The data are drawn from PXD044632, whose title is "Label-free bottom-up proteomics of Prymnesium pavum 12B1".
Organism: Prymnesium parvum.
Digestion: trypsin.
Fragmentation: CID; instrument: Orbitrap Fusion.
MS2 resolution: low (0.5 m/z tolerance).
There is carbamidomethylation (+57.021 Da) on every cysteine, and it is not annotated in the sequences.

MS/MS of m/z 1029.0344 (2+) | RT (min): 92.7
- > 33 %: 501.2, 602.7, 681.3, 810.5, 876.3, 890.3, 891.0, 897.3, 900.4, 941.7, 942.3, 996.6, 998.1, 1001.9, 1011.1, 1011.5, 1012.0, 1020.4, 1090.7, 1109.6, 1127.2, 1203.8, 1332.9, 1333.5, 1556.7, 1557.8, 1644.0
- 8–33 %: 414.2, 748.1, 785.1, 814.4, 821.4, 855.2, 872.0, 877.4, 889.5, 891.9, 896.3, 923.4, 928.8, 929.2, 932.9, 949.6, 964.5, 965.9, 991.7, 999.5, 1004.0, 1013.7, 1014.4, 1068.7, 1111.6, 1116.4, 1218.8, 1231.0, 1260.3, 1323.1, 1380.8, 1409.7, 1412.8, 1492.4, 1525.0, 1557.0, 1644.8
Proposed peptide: SIGGVSPQLQTIQAQAEAMK, very strong
Theoretical neutral mass: 2056.0623 Da; Precursor error: -3.9 ppm; Matched intensity: 26%; Protein match: Ferrochelatase (AB1Y20_009707, A0AB34K4Z1); Position in protein: 145-164; Residues whose order the peaks leave open: S1-I2, P7-L9, Q15-K20
What each peak is: 414.2 is b5; 501.2 is b6; 748.1 is y7; 821.4 is b9-H2O; 872.0 is y16++; 876.3 is y8; 877.4 is y8 isotope; 900.4 is y17++; 929.2 is y18++; 949.6 is b10-H2O; 1020.4 is prec-H2O++; 1068.7 is b11; 1090.7 is y10; 1218.8 is y11; 1380.8 is b14; 1556.7 is y14; 1644.0 is y15